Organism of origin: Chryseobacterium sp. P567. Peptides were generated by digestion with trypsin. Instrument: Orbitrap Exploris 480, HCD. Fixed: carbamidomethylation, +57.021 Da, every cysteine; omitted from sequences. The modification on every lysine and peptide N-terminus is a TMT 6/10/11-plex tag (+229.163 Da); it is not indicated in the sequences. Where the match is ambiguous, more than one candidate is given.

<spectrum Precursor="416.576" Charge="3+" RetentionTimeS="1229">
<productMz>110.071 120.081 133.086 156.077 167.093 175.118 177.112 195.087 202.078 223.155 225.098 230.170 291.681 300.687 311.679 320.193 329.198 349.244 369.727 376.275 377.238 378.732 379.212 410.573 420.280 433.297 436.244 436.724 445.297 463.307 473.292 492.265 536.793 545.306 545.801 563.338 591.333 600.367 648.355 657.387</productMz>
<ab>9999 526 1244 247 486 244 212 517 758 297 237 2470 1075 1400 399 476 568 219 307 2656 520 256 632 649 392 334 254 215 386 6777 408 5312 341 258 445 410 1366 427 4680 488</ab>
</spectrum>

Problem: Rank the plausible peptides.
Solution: FDVGHSK (99%)

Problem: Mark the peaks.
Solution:
- y1, 376.275
- y2, 463.307
- y3, 600.367
- y3 2+, 300.687
- y4, 657.387
- y4 2+, 329.198
- y5 2+, 378.732
- y6 2+, 436.244
- b1, 377.238
- b2, 492.265
- b3, 591.333
- b4, 648.355
- b6 2+, 436.724
- y2-H2O, 445.297
- y2-H2O 2+, 223.155
- y3-H2O 2+, 291.681
- y4-H2O 2+, 320.193
- y5-H2O 2+, 369.727
- a1, 349.244
- a3, 563.338
- prec-H2O 3+, 410.573
- internal GH-CO, 167.093
- internal GH, 195.087
- internal HS, 225.098
- imm. H, 110.071
- imm. F, 120.081
- whole tag, 230.170

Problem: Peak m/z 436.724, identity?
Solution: m/z 436.724 = b6 2+; the first 6 residues (FDVGHS), charge 2+.

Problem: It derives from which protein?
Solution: TolC family protein (EU348_02265, A0A411DI96, Chryseobacterium indologenes), residues 77 to 83.